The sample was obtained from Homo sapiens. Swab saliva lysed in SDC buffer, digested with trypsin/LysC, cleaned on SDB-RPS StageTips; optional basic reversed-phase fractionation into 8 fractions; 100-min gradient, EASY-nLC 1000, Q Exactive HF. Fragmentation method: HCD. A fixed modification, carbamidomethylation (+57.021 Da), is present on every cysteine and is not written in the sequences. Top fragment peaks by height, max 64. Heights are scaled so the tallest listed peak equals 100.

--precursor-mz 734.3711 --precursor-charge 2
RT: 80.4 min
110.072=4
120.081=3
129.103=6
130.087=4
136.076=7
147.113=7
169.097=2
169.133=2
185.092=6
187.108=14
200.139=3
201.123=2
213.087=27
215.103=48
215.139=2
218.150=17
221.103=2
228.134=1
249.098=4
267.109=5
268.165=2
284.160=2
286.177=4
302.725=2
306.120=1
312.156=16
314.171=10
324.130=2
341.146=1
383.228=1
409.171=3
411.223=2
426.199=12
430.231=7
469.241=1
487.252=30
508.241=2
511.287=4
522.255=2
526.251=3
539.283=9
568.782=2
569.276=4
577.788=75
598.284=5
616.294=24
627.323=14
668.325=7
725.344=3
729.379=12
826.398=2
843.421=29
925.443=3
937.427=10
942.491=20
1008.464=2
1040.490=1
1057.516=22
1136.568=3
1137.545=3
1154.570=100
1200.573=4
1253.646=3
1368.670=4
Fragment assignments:
129.10,y1-H2O
130.09,y1-NH3
147.11,y1
185.09,PD-CO internal
187.11,a2
200.14,y2-H2O
201.12,y2-NH3
213.09,PD internal
215.10,b2
218.15,y2
228.13,NI internal
286.18,a3
312.16,DVP internal
314.17,b3
341.15,GPDA internal
383.23,a4
411.22,b4
426.20,PDVN internal
430.23,y4
469.24,y5-H2O
487.25,y5
508.24,b5-H2O
526.25,b5
539.28,PDVNI internal
568.78,y11-H2O++
569.28,y11-NH3++
577.79,y11++
598.28,y6-H2O
616.29,y6
627.32,y12++
668.33,PDVNIE internal
729.38,y7
826.40,y8-NH3
843.42,y8
942.49,y9
1040.49,y10-NH3
1057.52,y10
1136.57,y11-H2O
1137.55,y11-NH3
1154.57,y11
1253.65,y12
1368.67,y13
Sequence: VDVPDVNIEGPDAK - confident
Mods: none
Molecular formula: C63H102N16O24
Theoretical neutral mass: 1466.7253 Da
Error: +1.6 ppm
Protein: Neuroblast differentiation-associated protein AHNAK (AHNAK, Q09666)
Protein's organism: Homo sapiens